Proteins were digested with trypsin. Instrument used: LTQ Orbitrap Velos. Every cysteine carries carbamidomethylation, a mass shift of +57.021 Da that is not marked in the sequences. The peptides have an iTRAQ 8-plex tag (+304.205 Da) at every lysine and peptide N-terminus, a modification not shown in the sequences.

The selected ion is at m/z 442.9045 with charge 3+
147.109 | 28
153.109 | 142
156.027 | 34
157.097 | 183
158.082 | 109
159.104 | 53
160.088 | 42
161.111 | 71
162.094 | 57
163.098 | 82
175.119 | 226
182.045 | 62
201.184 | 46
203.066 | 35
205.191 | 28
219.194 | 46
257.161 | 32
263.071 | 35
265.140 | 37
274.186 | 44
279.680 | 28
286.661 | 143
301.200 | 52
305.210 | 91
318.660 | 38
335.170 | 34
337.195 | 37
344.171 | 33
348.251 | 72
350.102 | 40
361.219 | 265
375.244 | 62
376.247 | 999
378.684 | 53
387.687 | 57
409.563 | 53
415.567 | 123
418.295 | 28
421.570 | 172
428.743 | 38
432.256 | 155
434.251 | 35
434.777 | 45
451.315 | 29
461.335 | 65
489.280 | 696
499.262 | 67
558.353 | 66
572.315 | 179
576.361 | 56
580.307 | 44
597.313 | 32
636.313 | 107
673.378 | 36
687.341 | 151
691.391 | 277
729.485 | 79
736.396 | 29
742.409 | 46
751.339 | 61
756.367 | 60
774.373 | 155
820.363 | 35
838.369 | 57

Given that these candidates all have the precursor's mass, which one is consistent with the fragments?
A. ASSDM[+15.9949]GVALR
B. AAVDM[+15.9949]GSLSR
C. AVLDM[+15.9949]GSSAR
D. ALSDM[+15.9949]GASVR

D fits best. A count of matched b and y ions gives 2 for A, 2 for B, 2 for C and 12 for D.

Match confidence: confident
Peak identities: 175.119: y1; 274.186: y2; 361.219: y3; 432.256: y4; 489.280: y5; 636.313: y6; 318.660: y6(2+); 751.339: y7; 838.369: y8; 376.247: b1; 576.361: b3; 691.391: b4; 257.161: y2-NH3; 572.315: y6-CH4SO; 286.661: y6-CH4SO(2+); 687.341: y7-CH4SO; 774.373: y8-CH4SO; 820.363: y8-H2O; 558.353: b3-H2O; 673.378: b4-H2O; 348.251: a1; 461.335: a2; 421.570: precursor-CH4SO(3+); 203.066: internal SD; 263.071: internal DM[+15.9949]; 350.102: internal SDM[+15.9949]; 305.210: tag ion